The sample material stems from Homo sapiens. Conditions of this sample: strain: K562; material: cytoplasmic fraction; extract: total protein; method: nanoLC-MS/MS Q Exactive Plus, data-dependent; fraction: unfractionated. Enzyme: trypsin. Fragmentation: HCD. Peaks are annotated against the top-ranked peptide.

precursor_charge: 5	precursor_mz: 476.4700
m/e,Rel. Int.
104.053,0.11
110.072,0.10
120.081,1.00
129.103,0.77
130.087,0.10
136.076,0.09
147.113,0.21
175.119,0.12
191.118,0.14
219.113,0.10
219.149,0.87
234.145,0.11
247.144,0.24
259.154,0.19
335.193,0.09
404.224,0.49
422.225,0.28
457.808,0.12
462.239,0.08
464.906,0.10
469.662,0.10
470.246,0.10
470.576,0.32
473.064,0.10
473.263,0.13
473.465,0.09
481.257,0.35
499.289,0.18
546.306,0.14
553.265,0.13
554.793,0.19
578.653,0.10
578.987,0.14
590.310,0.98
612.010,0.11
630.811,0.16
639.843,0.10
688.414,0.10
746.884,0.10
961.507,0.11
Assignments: 104.053 Imm-M | 120.081 Imm-F | 129.103 y(1)-H2O | 130.087 y(1)-NH3 | 147.113 y(1) | 234.145 y(2) | 335.193 y(3) | 422.225 y(4) | 473.064 prec-NH3^5+ | 473.263 prec-NH3^5+ 13C | 473.465 prec-NH3^5+ 13C2 | 546.306 b(5) | 553.265 y(5) | 578.653 y(15)^3+ | 578.987 y(15)^3+ 13C | 746.884 y(13)^2+
Putative IDs:
#1 KNGFVVLKGRPC[+57.0215]KIVEMSTSK 0.90
Molecular formula: C104H180N30O29S2; Monoisotopic mass: 2377.2974 Da; Mass error: +6.8 ppm; Explained intensity: 40%; Observed mass: 2377.314 Da; Order not fixed by the main ion series: K1-V5, L7-K8, G9-E16